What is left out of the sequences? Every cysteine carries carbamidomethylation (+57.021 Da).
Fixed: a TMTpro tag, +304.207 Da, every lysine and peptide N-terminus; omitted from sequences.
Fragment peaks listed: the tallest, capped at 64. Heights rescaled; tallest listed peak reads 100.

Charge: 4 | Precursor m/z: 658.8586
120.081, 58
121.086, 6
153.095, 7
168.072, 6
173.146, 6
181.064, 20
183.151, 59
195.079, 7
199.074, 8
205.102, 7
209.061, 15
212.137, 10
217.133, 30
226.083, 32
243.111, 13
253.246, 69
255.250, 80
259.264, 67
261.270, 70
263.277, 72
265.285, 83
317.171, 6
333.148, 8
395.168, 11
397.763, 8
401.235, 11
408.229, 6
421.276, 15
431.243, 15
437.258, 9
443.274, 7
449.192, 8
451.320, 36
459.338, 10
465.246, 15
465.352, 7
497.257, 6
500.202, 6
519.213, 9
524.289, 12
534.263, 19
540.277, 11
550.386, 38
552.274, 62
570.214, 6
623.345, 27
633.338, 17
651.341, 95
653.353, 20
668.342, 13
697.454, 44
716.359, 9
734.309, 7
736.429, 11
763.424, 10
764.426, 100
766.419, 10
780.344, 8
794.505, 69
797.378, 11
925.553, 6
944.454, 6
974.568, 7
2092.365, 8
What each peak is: imm. F = 120.081 | imm. F isotope = 121.086 | y4^2 = 397.763 | y1 = 451.320 | b1 = 465.246 | a2 = 524.289 | b2-18 = 534.263 | int(PLSQN) = 540.277 | y2 = 550.386 | b2 = 552.274 | a3 = 623.345 | b3-18 = 633.338 | b3 = 651.341 | y3 = 697.454 | a4 = 736.429 | b4 = 764.426 | y4 = 794.505 | y5 = 925.553 | b6 = 974.568
Best candidate: CSVLPLSQNQEFMPFVK (confidence 0.99)
PTMs: only the fixed ones | Precursor mass error: +0.1 ppm

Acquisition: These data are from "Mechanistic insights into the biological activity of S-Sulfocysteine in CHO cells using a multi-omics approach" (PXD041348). The sample was sourced from Cricetulus griseus. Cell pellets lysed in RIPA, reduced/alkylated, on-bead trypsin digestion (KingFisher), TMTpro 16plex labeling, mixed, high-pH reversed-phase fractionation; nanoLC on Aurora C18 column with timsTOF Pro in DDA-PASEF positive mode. The sample: run type: fraction series; strain: CHO-K1 GS; material: cells; extract: tryptic peptides, high pH reversed-phase fraction; fraction: fraction 4. Enzyme used for proteolysis: trypsin. MS/MS acquired on timsTOF Pro.